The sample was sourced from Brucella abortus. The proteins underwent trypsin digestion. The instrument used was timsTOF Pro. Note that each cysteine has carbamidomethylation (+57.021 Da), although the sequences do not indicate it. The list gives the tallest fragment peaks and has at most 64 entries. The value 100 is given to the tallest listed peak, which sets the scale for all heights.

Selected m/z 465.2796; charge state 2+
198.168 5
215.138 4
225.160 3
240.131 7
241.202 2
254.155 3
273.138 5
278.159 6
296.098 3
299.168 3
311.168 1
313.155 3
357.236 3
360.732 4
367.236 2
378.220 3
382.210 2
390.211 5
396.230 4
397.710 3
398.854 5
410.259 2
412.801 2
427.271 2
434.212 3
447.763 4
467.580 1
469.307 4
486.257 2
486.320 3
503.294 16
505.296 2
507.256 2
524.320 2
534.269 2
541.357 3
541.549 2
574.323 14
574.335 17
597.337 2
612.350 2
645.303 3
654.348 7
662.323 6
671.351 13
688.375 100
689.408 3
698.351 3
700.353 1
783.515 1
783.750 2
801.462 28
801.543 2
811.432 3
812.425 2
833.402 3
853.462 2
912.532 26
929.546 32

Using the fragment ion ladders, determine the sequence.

In neutral form, the 2+ precursor at m/z 465.2796 has a mass of 928.545 Da.

y-ion series, C-terminus onward, starting at 19.018 (water plus a proton):
y(n) 390.211: +371.193 = an unread stretch
y(n) 503.294: +113.083 = L/I
y(n) 574.335: +71.041 = A
y(n) 688.375: +114.040 = N
y(n) 801.462: +113.087 = L/I
What remains between the final y ion and the whole peptide (MH+)? 128.09 = K

These steps get as far as KLNAL[371.193], leaving the gaps open. L stands for leucine or isoleucine, which have the same mass.

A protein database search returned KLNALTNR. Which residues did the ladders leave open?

371.193 = TNR (calculated 371.192)
Whole peptide: calculated 928.545 Da, measured 928.545.

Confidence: 0.99
Matched peaks: 390.211 (y3), 503.294 (y4), 574.335 (y5), 688.375 (y6), 801.462 (y7), 427.271 (b4), 378.220 (b7++), 671.351 (y6-NH3), 225.160 (b2-NH3), 215.138 (LT internal)